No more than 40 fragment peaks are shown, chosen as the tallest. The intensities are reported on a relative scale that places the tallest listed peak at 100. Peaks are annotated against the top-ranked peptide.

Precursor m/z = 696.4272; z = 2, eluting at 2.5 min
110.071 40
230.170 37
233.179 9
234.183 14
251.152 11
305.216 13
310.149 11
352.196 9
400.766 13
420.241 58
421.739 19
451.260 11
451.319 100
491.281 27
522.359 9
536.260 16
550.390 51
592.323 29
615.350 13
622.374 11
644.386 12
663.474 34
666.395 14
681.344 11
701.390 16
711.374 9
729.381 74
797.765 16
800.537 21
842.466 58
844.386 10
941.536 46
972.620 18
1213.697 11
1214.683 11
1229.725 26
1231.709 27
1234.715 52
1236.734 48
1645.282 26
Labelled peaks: y1 451.319, y2 550.390, y3 663.474, y4 800.537, y4++ 400.766, y6 972.620, b1 420.241, b2 491.281, b3 592.323, b4 729.381, b5 842.466, b5++ 421.739, b6 941.536, b4-H2O 711.374, a4 701.390, HL internal 251.152, ATH internal 310.149, THL internal 352.196, Imm-H 110.071, tag ion 305.216
Possible peptides: {"(+304.21)-DATHLVK(+304.21)": "99%"}
Precursor mass error: -2.2 ppm | Explained intensity: 63% | Cleavages seen: 6 of 6 | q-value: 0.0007 | Protein match: S-formylglutathione hydrolase (ESD, P10768) | Location: 203-209 | Residues whose order the peaks leave open: none

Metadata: The sample was obtained from Homo sapiens. Recorded for this sample: run type: fraction series; material: spinal cord tissue; extract: high-pH reversed-phase peptide fraction; fraction: 86. Proteins were subjected to digestion with trypsin. Fragmentation was carried out by HCD, with Orbitrap Astral as the instrument.